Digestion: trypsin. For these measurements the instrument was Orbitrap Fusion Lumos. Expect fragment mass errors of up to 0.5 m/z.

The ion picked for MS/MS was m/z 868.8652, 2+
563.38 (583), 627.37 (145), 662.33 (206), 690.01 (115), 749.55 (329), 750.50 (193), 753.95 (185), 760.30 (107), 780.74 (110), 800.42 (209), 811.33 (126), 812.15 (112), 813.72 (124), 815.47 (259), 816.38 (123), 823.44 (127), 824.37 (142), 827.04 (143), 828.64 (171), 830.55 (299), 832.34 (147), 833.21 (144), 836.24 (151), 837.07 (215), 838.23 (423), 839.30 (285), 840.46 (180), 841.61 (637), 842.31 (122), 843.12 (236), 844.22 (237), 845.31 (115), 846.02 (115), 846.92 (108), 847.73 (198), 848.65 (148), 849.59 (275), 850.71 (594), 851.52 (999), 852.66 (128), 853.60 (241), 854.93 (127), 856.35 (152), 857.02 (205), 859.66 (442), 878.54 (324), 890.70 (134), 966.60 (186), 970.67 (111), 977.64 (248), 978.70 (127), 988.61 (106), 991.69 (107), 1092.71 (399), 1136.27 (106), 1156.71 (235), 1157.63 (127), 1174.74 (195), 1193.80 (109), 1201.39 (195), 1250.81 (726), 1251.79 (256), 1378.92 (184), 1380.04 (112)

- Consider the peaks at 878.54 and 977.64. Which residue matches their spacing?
  The match is valine (V): gap 99.10, residue mass 99.07.

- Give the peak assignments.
  1250.81 y12; 563.38 y5; 1092.71 y10; 749.55 y7; 878.54 y8; 1251.79 y12+i; 977.64 y9; 1156.71 b13-18; 1174.74 b13; 750.50 y7+i; 1378.92 y14; 627.37 b8-18; 978.70 y9+i; 1157.63 b13-18+i; 690.01 y14(2+); 1380.04 y14+i; 1193.80 y11; 988.61 b11

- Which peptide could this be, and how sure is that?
  DDGAGAGTDVESVGDESR
Reliability: very strong

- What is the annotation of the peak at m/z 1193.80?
  m/z 1193.80 is due to y11, that is, the last 11 residues (TDVESVGDESR), charge 1+.